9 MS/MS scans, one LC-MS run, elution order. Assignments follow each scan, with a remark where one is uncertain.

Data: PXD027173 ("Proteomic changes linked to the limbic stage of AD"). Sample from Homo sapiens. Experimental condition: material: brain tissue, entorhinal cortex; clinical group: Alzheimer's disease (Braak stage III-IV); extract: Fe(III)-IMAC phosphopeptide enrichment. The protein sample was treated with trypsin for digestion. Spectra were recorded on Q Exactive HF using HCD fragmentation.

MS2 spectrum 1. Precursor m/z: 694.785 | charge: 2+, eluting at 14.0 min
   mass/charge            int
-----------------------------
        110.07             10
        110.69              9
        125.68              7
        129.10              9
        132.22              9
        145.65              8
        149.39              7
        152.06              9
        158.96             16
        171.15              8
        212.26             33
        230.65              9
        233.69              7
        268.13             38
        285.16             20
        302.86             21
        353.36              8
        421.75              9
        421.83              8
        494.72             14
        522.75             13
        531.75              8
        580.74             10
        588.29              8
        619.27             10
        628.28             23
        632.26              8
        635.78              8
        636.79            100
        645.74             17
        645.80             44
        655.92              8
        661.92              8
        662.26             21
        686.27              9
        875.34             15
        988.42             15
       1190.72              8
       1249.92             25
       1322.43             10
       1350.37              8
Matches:
* NNHHEENISS(ph)K: 80%
* NNHHEENIS(ph)SK: 20%
Assignments (best match):
645.80 precursor-98(2+)
988.42 b8
875.34 b7
494.72 b8(2+)
580.74 y9(2+)
110.07 immonium H
129.10 y1-18
686.27 precursor-17(2+)
531.75 y9-98(2+)
632.26 b5

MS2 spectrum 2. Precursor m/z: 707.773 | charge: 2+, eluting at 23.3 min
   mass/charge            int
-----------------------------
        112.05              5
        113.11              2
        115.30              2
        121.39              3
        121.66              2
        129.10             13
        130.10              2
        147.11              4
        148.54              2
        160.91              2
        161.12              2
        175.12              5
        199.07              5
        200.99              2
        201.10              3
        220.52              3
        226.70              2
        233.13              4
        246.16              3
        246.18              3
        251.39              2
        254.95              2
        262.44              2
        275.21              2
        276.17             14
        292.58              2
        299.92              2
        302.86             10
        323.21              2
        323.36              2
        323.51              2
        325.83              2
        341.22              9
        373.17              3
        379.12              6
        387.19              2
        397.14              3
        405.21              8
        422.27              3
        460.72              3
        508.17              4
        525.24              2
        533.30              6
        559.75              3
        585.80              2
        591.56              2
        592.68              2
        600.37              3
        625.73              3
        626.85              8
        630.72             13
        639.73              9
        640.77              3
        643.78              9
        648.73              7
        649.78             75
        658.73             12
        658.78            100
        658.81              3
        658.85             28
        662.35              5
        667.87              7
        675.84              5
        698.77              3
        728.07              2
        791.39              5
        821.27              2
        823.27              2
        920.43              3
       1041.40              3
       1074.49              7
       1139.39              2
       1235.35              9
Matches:
* (pyro)-QSS(ph)EEEEKETR: 98%
Calculated monoisotopic mass: 1413.5297 Da
Assignments:
658.78 precursor-98(2+)
276.17 y2
405.21 y3
533.30 y4
662.35 y5
199.07 b2
791.39 y6
175.12 y1
559.75 y9-98(2+)
698.77 precursor-18(2+)
920.43 y7
460.72 y7(2+)
1041.40 b9-98
397.14 b4-98
387.19 internal EEK
525.24 y8(2+)

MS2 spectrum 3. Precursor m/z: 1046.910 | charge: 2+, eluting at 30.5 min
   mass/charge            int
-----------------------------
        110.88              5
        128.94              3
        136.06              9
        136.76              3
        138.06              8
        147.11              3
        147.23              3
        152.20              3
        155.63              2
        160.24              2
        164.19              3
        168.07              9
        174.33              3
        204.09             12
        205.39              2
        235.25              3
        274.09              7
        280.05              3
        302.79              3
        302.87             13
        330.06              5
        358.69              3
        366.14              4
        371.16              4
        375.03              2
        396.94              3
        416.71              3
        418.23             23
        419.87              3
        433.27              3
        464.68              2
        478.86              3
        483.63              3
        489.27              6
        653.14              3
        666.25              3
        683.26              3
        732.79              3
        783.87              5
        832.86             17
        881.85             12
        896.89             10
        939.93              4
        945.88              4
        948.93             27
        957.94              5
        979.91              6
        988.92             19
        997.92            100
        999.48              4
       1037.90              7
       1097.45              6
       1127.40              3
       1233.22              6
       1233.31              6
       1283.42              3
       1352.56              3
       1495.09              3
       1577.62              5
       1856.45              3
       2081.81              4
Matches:
* SDGAPAS(ph)DSKPGSS(ph)EAAPSSK: 35%
* SDGAPAS(ph)DSKPGS(ph)SEAAPSSK: 25%
* SDGAPASDS(ph)KPGSS(ph)EAAPSSK: 15%
* SDGAPASDS(ph)KPGS(ph)SEAAPSSK: 10%
Assignments (best match):
997.92 precursor-98(2+)
418.23 y4
832.86 y17-98(2+)
881.85 y17(2+)
896.89 y19-98(2+)
1037.90 precursor-18(2+)
489.27 y5
1097.45 y11
1577.62 b17-98
945.88 y19(2+)
999.48 y11-98
683.26 b8-98
666.25 internal PAS(ph)DSK
147.11 y1

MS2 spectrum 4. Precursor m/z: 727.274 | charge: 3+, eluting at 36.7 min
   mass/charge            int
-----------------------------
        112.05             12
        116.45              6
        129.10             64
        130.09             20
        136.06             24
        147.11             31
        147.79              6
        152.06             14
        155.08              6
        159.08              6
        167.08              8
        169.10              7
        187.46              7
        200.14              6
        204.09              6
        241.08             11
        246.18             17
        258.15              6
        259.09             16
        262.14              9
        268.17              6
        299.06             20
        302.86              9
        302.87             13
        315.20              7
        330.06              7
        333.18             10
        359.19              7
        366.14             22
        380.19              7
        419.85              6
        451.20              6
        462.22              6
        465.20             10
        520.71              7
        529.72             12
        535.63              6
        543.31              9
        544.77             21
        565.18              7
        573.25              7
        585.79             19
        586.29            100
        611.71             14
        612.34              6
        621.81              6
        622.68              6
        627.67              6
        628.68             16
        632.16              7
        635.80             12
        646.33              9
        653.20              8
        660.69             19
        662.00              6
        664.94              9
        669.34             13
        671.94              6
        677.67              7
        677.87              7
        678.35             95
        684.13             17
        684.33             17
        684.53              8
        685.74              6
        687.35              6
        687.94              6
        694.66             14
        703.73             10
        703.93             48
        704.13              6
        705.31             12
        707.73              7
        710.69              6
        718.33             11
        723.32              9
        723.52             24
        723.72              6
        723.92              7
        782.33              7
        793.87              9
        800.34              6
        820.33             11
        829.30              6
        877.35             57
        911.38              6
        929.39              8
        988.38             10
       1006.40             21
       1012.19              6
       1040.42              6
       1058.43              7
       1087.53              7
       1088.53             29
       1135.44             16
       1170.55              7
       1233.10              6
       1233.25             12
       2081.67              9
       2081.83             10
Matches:
* TGVTS(ph)TSDSEEEGDDQEGEK: 40%
* TGVTSTS(ph)DSEEEGDDQEGEK: 25%
* TGVTST(ph)SDSEEEGDDQEGEK: 20%
* TGVTSTSDS(ph)EEEGDDQEGEK: 5%
Assignments (best match):
129.10 y1-18
877.35 y8
147.11 y1
1006.40 y9
130.09 y1-17
1135.44 y10
705.31 y6
820.33 y7
988.38 y9-18
333.18 y3
359.19 b4
573.25 y5-17
462.22 y4
258.15 b3
159.08 b2
829.30 b8

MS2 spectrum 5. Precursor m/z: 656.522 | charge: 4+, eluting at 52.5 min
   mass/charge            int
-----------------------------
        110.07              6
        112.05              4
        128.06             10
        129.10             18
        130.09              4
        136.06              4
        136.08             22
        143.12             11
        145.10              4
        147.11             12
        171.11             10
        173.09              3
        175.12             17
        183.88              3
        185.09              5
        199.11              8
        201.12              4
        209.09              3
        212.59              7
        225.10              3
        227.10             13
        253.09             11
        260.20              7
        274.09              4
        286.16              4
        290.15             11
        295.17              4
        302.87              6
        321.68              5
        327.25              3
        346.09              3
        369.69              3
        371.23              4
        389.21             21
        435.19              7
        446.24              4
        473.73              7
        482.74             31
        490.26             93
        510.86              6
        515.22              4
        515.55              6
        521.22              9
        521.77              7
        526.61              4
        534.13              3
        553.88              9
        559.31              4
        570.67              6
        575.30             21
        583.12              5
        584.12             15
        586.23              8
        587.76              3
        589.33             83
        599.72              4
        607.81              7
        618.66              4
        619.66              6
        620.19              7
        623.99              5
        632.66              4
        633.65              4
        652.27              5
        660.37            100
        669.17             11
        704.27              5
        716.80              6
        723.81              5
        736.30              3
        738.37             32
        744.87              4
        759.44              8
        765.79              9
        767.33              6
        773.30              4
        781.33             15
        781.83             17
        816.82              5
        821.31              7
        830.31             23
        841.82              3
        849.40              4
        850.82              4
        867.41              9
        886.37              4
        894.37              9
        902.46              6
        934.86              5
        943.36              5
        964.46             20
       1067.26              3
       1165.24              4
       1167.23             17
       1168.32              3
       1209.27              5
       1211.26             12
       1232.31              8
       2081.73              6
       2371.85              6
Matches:
* DHHS(ph)THYRASEEEPEYGEEIK: 50%
* DHHSTHYRAS(ph)EEEPEYGEEIK: 20%
* DHHST(ph)HYRASEEEPEYGEEIK: 20%
Assignments (best match):
738.37 y6
482.74 y8(2+)
830.31 b13(2+)
136.08 immonium Y
575.30 y5
964.46 y8
129.10 y1-18
781.83 b13-98(2+) M+1
781.33 b13-98(2+)
147.11 y1
253.09 b2
765.79 b12(2+)
867.41 y7
553.88 b13(3+)
894.37 b15-98(2+)
586.23 b14(3+)
473.73 y8-18(2+)
821.31 b13-18(2+)
260.20 y2
510.86 b12(3+)
716.80 b12-98(2+)
110.07 immonium H
943.36 b15(2+)
934.86 b15-17(2+)
849.40 y7-18
371.23 y3-18
130.09 y1-17
369.69 y6(2+)
225.10 a2
587.76 b10-98(2+)

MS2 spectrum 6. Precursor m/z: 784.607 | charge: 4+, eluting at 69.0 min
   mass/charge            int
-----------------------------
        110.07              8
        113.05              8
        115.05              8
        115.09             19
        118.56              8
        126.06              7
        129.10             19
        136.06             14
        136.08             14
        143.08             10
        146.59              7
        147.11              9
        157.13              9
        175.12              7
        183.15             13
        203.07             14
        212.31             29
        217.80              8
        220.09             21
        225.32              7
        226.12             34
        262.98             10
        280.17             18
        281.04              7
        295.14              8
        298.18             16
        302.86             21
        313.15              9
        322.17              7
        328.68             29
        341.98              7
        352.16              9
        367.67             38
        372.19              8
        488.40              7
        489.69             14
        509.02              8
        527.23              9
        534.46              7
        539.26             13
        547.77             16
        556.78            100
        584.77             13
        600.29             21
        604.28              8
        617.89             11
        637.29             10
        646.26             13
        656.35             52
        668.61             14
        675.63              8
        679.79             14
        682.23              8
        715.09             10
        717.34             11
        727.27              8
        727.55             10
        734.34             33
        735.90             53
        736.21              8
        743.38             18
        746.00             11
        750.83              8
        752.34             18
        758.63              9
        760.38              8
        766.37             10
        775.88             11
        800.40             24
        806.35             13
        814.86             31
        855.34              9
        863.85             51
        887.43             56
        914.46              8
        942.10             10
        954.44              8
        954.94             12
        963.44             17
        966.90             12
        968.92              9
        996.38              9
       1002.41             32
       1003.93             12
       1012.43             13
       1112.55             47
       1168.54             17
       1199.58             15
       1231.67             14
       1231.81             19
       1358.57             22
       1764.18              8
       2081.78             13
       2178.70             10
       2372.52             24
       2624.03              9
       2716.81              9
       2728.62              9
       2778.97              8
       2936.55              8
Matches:
* SGS(ph)PSQQRLS(ph)PQGQQPLSPQSGSPQQQR: 45%
* SGSPS(ph)QQRLS(ph)PQGQQPLSPQSGSPQQQR: 20%
* S(ph)GS(ph)PSQQRLSPQGQQPLSPQSGSPQQQR: 10%
* SGS(ph)PS(ph)QQRLSPQGQQPLSPQSGSPQQQR: 10%
* none of these: 15%
Assignments (best match):
556.78 y10(2+)
887.43 y8
656.35 y5
863.85 b15(2+)
1112.55 y10
814.86 b15-98(2+)
328.68 y5(2+)
800.40 y7
600.29 y11(2+)
743.38 y6
280.17 internal PLS-18
963.44 b18-98(2+)
547.77 y10-18(2+)
298.18 internal PLS
1199.58 y11
1012.43 b18(2+)
539.26 internal PQGQQ
1003.93 b18-17(2+)
313.15 internal PSQ
968.92 b17(2+)
855.34 b15-17(2+)
372.19 y6(2+)
295.14 internal PSQ-18
750.83 b14-98(2+)
175.12 y1

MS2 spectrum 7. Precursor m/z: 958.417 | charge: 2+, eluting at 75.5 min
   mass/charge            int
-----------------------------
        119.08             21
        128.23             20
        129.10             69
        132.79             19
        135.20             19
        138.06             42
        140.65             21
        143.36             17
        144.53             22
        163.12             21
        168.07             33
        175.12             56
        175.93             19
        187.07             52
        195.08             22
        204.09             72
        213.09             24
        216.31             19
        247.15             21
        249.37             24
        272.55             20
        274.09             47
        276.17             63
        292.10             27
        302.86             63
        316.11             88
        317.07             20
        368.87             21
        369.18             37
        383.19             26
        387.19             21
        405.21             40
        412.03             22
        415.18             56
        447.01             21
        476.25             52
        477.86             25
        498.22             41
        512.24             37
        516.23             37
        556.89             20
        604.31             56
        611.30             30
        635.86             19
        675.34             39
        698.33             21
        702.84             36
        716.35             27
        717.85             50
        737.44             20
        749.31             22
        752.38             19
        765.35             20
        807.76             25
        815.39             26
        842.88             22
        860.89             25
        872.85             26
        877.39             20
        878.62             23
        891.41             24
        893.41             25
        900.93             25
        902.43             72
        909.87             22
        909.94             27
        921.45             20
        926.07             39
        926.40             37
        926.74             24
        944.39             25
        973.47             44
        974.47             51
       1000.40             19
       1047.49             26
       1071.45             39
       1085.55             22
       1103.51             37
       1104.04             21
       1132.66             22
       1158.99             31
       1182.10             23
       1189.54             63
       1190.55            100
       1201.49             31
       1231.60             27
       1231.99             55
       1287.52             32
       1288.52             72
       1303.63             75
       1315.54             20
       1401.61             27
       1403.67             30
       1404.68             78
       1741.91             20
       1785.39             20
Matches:
* ADEVTLSEAGS(ph)TAGAAETR: 75%
* ADEVTLSEAGST(ph)AGAAETR: 25%
Assignments (best match):
316.11 b3
902.43 y10-98
1189.54 y13-98
276.17 y2
175.12 y1
604.31 y6
415.18 b4
476.25 y4
187.07 b2
974.47 y11-98 M+1
973.47 y11-98
498.22 b5-18
405.21 y3
1071.45 y11
675.34 y7
516.23 b5
1287.52 y13
1403.67 y15-98
611.30 b6-18
716.35 b7
698.33 b7-18
387.19 a4
1000.40 y10

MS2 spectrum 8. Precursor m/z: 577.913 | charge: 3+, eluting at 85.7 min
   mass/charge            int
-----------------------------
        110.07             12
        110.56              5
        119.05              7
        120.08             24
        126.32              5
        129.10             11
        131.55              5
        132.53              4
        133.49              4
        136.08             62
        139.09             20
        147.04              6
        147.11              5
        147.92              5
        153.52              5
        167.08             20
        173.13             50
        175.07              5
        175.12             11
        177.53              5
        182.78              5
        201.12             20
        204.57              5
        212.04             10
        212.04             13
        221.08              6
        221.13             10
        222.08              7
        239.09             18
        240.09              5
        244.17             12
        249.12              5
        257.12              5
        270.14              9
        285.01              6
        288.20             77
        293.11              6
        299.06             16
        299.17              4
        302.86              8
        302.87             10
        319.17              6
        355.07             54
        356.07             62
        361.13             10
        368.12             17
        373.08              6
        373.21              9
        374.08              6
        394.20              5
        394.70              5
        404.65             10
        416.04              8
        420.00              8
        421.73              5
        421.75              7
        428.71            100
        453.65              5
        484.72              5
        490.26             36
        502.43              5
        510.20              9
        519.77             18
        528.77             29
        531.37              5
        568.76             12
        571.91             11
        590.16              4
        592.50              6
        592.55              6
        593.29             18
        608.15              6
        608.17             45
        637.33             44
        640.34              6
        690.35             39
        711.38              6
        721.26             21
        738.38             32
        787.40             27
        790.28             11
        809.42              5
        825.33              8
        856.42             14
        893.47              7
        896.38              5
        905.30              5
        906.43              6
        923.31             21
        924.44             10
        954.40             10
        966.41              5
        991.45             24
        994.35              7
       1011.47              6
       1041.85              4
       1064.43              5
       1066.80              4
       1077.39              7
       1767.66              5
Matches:
* HS(ph)TSDLSDATFSDIR: 75%
* HST(ph)SDLSDATFSDIR: 15%
* HSTS(ph)DLSDATFSDIR: 5%
Assignments (best match):
288.20 y2
608.17 b5
637.33 y5
490.26 y4
738.38 y6
120.08 immonium F
923.31 b8
721.26 b6
110.07 immonium H
790.28 b7-18
571.91 precursor-18(3+)
175.12 y1
404.65 b7(2+)
361.13 b6(2+)
924.44 y8
510.20 b5-98
825.33 b8-98
994.35 b9
1077.39 b10-18
319.17 y5(2+)
906.43 y8-18
1011.47 y9
809.42 y7
905.30 b8-18
896.38 b9-98
590.16 b5-18

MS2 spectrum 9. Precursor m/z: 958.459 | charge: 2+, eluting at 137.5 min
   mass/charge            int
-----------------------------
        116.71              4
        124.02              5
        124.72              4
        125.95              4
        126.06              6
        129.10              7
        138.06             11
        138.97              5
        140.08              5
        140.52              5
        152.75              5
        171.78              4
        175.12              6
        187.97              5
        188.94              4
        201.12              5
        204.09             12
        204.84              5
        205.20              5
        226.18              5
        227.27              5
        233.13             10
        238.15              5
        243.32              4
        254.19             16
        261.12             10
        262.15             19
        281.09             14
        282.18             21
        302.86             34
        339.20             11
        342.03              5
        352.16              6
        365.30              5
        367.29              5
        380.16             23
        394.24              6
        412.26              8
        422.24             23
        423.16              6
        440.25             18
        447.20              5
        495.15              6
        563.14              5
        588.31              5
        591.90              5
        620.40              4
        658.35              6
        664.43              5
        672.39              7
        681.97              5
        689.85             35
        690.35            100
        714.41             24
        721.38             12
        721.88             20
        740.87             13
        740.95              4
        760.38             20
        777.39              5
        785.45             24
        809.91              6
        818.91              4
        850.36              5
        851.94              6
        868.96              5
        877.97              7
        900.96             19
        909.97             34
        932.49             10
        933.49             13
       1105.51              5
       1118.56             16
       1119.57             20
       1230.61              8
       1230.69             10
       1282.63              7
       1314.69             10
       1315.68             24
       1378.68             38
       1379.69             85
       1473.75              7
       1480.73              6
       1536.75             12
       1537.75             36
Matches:
* S(ph)LVGTPYWM(ox)APELISR: 99%
Calculated monoisotopic mass: 1914.8951 Da
Assignments:
1378.68 y11
689.85 y11(2+)
785.45 y7
714.41 y6
380.16 b3
282.18 b3-98
1119.57 y9 M+1
262.15 y2
440.25 b5-98
1118.56 y9
281.09 b2
1536.75 y13
339.20 b4-98
932.49 y8
1314.69 y11-64
352.16 a3
175.12 y1
447.20 internal PYW